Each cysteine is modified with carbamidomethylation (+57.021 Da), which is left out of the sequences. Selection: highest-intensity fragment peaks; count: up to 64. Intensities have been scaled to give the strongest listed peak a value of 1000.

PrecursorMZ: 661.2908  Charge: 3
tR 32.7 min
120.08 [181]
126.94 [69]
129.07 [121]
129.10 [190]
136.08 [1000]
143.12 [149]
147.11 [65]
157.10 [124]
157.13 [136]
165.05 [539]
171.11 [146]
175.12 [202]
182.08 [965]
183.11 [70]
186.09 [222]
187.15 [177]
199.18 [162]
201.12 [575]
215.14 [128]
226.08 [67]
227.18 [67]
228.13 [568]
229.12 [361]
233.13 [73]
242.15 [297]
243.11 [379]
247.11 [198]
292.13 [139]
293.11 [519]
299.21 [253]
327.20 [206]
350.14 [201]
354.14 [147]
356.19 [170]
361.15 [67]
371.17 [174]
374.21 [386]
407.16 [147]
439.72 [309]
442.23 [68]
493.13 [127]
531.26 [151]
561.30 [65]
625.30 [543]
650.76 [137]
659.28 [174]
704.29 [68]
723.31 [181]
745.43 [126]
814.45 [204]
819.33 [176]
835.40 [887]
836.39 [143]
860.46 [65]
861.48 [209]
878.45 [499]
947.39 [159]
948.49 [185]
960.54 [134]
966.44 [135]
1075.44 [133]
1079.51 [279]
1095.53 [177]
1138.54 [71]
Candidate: VGAVDM[Oxidation]DDQQNQQIGGQY
Confidence in the match: more likely than not
Alternatives: VGAVDM[Oxidation]DDQQNQQLGGQY - less likely
I/L variants: identical fragment masses.
Matched peaks (best match): a2+ 129.10, imm(Y) 136.08, b2+ 157.10, y1+ 182.08, b3+ 228.13, internal GGQ 243.11, y2-H2O+ 292.13, y2-NH3+ 293.11, a4+ 299.21, b4+ 327.20, y3-NH3+ 350.14, internal QIGG 356.19, internal QQN 371.17, y4-NH3+ 407.16, b5+ 442.23, internal DM[Oxidation]DD 493.13, b7+ 704.29, b8+ 819.33, b9+ 947.39, b10+ 1075.44

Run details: The peptides result from digestion with trypsin. MS2 fragmentation method: HCD.